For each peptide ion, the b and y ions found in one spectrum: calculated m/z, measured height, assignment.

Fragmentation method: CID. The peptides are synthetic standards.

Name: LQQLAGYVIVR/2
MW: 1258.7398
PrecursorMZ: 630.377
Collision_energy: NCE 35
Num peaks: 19
242.150 31 b2
274.187 14 y2
370.208 26 b3
387.271 25 y3
483.293 32 b4
486.340 25 y4
509.806 15 y9++
554.330 47 b5
573.835 7 y10++
611.351 12 b6
649.403 16 y5
706.425 100 y6
774.414 13 b7
777.462 76 y7
873.483 17 b8
890.546 41 y8
986.567 15 b9
1018.604 97 y9
1085.635 11 b10

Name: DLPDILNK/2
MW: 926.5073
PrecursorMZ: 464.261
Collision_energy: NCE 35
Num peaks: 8
229.118 28 b2
261.156 2 y2
350.205 90 y6++
374.240 1 y3
554.282 1 b5
602.351 2 y5
667.366 2 b6
699.404 100 y6

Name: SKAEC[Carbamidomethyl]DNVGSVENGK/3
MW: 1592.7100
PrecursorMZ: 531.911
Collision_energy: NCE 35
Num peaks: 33
159.592 2 y3++
204.134 1 y2
216.134 9 b2
273.648 3 y5++
288.626 4 b5++
317.164 4 y6++
318.177 3 y3
346.139 17 b6++
395.209 8 y8++
403.161 8 b7++
416.214 5 b4
447.220 22 y4
452.230 1 y9++
452.695 100 b8++
481.206 14 b9++
509.744 3 y10++
524.722 3 b10++
546.288 15 y5
574.256 9 b11++
576.245 4 b5
589.759 2 y11++
633.320 18 y6
638.777 5 b12++
654.280 20 y12++
689.799 12 y13++
690.342 98 y7
691.272 43 b6
695.799 2 b13++
724.310 2 b14++
789.410 6 y8
805.315 15 b7
904.383 13 b8
961.404 2 b9

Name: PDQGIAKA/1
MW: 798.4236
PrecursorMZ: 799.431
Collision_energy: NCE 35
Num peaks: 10
289.187 5 y3
341.146 27 b3
398.167 19 b4
402.271 3 y4
459.293 11 y5
511.251 61 b5
582.288 71 b6
587.351 87 y6
702.378 7 y7
710.383 100 b7

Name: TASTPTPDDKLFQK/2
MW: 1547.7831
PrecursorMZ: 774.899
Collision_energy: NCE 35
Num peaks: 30
260.124 1 b3
275.171 3 y2
361.172 3 b4
422.240 10 y3
495.766 19 y8++
507.741 1 b10++
535.324 7 y4
546.290 8 y9++
559.272 3 b6
564.283 3 b11++
594.817 42 y10++
637.817 4 b12++
645.340 38 y11++
656.325 2 b7
663.419 22 y5
688.856 38 y12++
701.846 3 b13++
724.375 6 y13++
778.446 3 y6
886.379 10 b9
893.473 3 y7
990.525 48 y8
1014.474 2 b10
1091.573 10 y9
1127.558 13 b11
1188.626 100 y10
1274.626 12 b12
1289.674 4 y11
1376.706 4 y12
1402.685 12 b13

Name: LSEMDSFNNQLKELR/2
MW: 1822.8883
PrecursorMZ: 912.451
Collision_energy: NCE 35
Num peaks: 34
288.203 31 y2
330.166 8 b3
417.246 37 y3
461.206 3 b4
507.788 2 y8++
545.341 40 y4
576.233 14 b5
581.322 5 y9++
624.838 46 y10++
658.425 38 y5
663.265 3 b6
682.352 22 y11++
704.332 2 b12++
747.872 46 y12++
768.854 5 b13++
786.483 22 y6
810.334 5 b7
812.393 56 y13++
825.396 1 b14++
855.909 46 y14++
900.526 36 y7
924.377 4 b8
1014.569 70 y8
1038.420 5 b9
1161.637 44 y9
1166.478 8 b10
1248.670 100 y10
1279.562 12 b11
1363.696 36 y11
1407.657 6 b12
1494.737 10 y12
1536.700 31 b13
1623.780 2 y13
1649.784 16 b14

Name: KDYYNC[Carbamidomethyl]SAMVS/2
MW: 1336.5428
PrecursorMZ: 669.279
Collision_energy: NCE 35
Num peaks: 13
205.118 2 y2
407.193 2 b3
567.223 17 b9++
570.256 9 b4
616.757 100 b10++
654.259 3 y6
684.299 3 b5
768.302 3 y7
844.329 2 b6
931.361 2 b7
1002.399 8 b8
1133.439 27 b9
1209.455 2 y10

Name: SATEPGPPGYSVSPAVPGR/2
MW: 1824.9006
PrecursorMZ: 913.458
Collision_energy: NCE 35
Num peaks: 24
329.193 29 y3
428.262 2 y4
543.241 2 b6
596.352 12 y6
640.294 1 b7
642.341 11 y13++
670.852 2 y14++
683.383 11 y7
719.378 100 y15++
737.346 1 b8
782.452 3 y8
783.899 4 y16++
834.423 3 y17++
869.484 11 y9
957.431 5 b10
1032.547 2 y10
1143.532 6 b12
1186.621 2 y12
1230.564 7 b13
1283.674 4 y13
1340.696 1 y14
1398.654 2 b15
1437.749 9 y15
1497.722 37 b16

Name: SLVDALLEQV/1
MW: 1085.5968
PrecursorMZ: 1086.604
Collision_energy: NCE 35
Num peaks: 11
415.219 1 b4
486.256 4 b5
488.271 4 y4
599.340 30 b6
601.356 5 y5
672.393 6 y6
712.424 62 b7
787.420 6 y7
841.467 97 b8
886.488 4 y8
969.525 100 b9

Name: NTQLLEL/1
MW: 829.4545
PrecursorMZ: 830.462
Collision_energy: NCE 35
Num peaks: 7
344.156 6 b3
457.241 31 b4
487.313 4 y4
570.325 57 b5
615.371 7 y5
699.367 100 b6
716.419 2 y6

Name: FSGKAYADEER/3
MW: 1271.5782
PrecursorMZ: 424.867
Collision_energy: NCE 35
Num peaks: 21
175.119 3 y1
217.106 1 y3++
235.108 18 b2
274.619 5 y4++
304.162 13 y2
310.138 4 y5++
327.666 5 b6++
363.184 8 b7++
391.669 2 y6++
433.204 10 y3
485.219 4 b9++
491.261 5 b5
519.746 100 y9++
548.231 19 y4
549.741 6 b10++
563.262 87 y10++
619.268 9 y5
654.325 4 b6
725.362 3 b7
782.332 3 y6
853.369 5 y7

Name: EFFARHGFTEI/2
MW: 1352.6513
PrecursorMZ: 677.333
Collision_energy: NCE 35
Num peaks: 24
261.145 2 y2
277.118 5 b2
362.192 6 y3
423.206 3 b7++
424.187 3 b3
465.743 3 y8++
495.224 1 b4
496.741 14 b8++
509.261 2 y4
539.277 28 y9++
547.264 26 b9++
566.282 3 y5
611.786 100 b10++
612.812 79 y10++
651.325 17 b5
703.341 18 y6
788.384 23 b6
845.405 14 b7
859.442 14 y7
930.479 15 y8
992.474 29 b8
1077.548 14 y9
1093.521 6 b9
1222.564 1 b10

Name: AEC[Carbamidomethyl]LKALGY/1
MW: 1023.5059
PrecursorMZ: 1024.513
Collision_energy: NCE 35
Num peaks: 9
361.118 13 b3
474.202 13 b4
551.319 7 y5
602.297 10 b5
664.403 3 y6
673.334 41 b6
786.418 100 b7
824.433 8 y7
843.439 33 b8

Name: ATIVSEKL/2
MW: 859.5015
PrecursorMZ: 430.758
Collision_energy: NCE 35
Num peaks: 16
132.102 9 y1
173.092 25 b2
260.197 6 y2
286.176 14 b3
344.716 47 y6++
365.211 14 b7++
385.245 44 b4
389.239 14 y3
395.239 4 y7++
472.277 8 b5
476.271 87 y4
575.340 100 y5
601.319 11 b6
688.424 80 y6
729.414 34 b7
789.472 2 y7